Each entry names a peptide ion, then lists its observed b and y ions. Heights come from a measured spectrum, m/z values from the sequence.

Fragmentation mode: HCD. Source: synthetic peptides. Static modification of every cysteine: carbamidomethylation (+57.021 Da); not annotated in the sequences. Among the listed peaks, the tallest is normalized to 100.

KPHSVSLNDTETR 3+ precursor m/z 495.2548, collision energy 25
175.119 6 y1
226.155 39 b2
253.632 10 y4++
275.161 13 b5++
276.167 35 y2
311.146 10 y5++
318.677 29 b6++
363.214 13 b3
368.167 29 y6++
375.219 71 b7++
405.209 55 y3
424.709 13 y7++
432.240 77 b8++
450.246 6 b4
468.225 10 y8++
489.754 65 b9++
506.257 81 y4
517.759 10 y9++
540.278 19 b10++
549.314 19 b5
604.799 6 b11++
621.284 100 y5
629.805 32 y11++
636.346 45 b6
678.331 3 y12++
735.327 87 y6
749.430 39 b7
848.411 6 y7
863.473 6 b8
935.443 10 y8
978.500 3 b9

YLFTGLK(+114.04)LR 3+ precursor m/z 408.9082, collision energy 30
175.119 25 y1
265.674 3 y3++
277.155 30 b2
288.203 52 y2
322.216 10 y4++
350.727 6 y5++
401.251 14 y6++
424.223 1 b3
474.785 5 y7++
530.341 68 y3
582.292 3 b5
643.425 38 y4
700.446 100 y5
801.494 63 y6
948.562 5 y7

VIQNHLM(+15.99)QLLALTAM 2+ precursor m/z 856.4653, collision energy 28
150.058 11 y1
213.160 2 b2
221.095 16 y2
322.143 18 y3
435.227 9 y4
490.753 26 b8++
506.264 4 y5
547.295 100 b9++
592.320 3 b5
603.837 85 b10++
619.348 2 y6
639.355 99 b11++
695.897 7 b12++
705.404 7 b6
746.421 27 b13++
852.440 9 b7
980.498 12 b8
1093.582 31 b9
1206.666 37 b10
1277.703 44 b11
1390.787 14 b12

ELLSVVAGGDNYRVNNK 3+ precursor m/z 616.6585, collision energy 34
131.081 2 y2++
147.113 19 y1
243.134 54 b2
261.156 11 y2
356.218 5 b3
375.199 7 y3
443.250 2 b4
454.241 8 y7++
474.267 4 y4
511.754 5 y8++
540.265 13 y9++
568.776 59 y10++
604.294 100 y11++
630.368 7 y5
653.829 77 y12++
703.363 18 y13++
746.879 28 y14++
793.432 6 y6
803.421 14 y15++
907.474 17 y7
1022.501 8 y8
1079.523 15 y9
1136.544 45 y10
1207.581 43 y11
1306.650 10 y12

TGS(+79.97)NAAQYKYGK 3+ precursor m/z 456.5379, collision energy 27
147.113 20 y1
159.076 67 b2
204.134 34 y2
248.150 5 y4++
326.075 9 b3
329.682 20 y5++
367.198 79 y3
393.711 16 y6++
429.229 53 y7++
440.118 10 b4
464.748 71 y8++
495.293 45 y4
511.155 21 b5
521.769 40 y9++
582.192 4 b6
605.269 34 y10++
633.779 17 y11++
658.356 100 y5
710.250 2 b7
786.414 53 y6
857.452 46 y7
928.489 11 y8
1042.532 2 y9

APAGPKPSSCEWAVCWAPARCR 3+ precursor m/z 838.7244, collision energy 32
169.097 10 b2
175.119 5 y1
240.134 6 b3
297.156 6 b4
522.303 9 b6
623.800 5 y10++
634.790 6 b12++
659.341 4 y5
670.309 4 b13++
716.840 8 y11++
730.378 4 y6
904.893 5 y14++
948.409 6 y15++
996.935 100 y16++
1060.982 8 y17++
1082.494 7 b11
1109.509 19 y18++
1138.020 22 y19++
1173.538 23 y20++